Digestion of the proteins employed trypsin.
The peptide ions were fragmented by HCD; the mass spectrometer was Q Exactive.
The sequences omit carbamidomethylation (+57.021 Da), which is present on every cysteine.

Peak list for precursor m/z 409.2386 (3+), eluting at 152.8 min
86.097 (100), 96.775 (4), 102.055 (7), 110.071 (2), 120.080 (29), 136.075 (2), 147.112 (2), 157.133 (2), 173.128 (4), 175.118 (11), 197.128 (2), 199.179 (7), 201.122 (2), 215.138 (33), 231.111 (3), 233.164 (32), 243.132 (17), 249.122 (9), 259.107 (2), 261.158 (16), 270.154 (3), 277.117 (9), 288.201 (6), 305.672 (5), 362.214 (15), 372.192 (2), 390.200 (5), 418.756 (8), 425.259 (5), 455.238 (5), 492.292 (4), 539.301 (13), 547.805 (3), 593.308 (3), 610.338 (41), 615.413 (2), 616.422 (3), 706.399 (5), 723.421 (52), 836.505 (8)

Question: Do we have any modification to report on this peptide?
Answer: None.

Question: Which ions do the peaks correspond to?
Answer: y1 +R 175.118, y2 +I 288.201, y3 +H 425.259, y4 +N 539.301, y4++ 270.154, y5 +A 610.338, y5++ 305.672, y6 +I 723.421, y6++ 362.214, y7 +I 836.505, y7++ 418.756, y8++ +F 492.292, b2 +LE 243.132, b3 +F 390.200, y5-NH3 593.308, y6-NH3 706.399, y9-H2O++ 547.805, b3-H2O 372.192, a2 215.138, FI-CO internal 233.164, EF-CO internal 249.122, EF-H2O internal 259.107, FI internal 261.158, EF internal 277.117, imm. L/I 86.097, imm. E 102.055, imm. H 110.071, imm. F 120.080

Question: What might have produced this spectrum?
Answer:
1. LEFIIANHIR: firm

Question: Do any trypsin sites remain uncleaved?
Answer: No.

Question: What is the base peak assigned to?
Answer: At m/z 86.097: imm. L/I, corresponding to the immonium ion of leucine or isoleucine.